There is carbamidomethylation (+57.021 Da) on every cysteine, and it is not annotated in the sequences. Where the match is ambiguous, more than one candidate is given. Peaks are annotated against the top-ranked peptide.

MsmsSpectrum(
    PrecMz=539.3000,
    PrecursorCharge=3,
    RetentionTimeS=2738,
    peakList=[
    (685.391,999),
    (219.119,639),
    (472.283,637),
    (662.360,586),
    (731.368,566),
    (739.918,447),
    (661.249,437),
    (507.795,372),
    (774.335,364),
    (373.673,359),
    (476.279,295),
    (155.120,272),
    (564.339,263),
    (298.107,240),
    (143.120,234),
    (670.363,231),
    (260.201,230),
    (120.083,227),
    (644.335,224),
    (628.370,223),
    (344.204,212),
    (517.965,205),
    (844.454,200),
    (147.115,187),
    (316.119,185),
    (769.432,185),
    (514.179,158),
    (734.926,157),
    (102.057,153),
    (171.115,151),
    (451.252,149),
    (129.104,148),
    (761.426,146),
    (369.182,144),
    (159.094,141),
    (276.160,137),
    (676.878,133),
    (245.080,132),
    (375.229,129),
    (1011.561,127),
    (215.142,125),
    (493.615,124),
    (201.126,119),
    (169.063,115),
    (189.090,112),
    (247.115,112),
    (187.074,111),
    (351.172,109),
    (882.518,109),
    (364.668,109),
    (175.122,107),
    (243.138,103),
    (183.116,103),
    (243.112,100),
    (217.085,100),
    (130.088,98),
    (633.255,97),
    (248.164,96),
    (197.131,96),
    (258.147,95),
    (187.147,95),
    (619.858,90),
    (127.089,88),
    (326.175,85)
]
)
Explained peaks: y11++ (685.391) | a2 (219.119) | y8++ (507.795) | y9++ (564.339) | y10++ (628.370) | y5++ (344.204) | p-CH4SO+++ (517.965) | y12++ (734.926) | imm. E (102.057) | y7++ (451.252) | y11-NH3++ (676.878) | b2 (247.115) | y1 (175.122) | b2-CH4SO (183.116) | y10-NH3++ (619.858)
Possible identities:
* M[+15.9949]VNQIIVDELNRR	near certain
Mods: oxidation on M1 | Calculated monoisotopic mass: 1614.8512 Da | Mass error: +16.7 ppm | Bond coverage: 8 of 12 | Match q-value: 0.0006 | From protein: Aspartyl/glutamyl-tRNA(Asn/Gln) amidotransferase subunit B (gatB, A0A1D2LXJ6) | Protein's organism: Brochothrix thermosphacta | Stretches of unproven order: V7-D8, E9-R12

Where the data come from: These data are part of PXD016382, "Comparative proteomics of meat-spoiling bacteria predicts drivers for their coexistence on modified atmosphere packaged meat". The sample: material: bacterial cells; medium: meat simulation medium; time: exponential growth phase. The digestion used trypsin. Instrument: Q Exactive HF-X; fragmentation: HCD.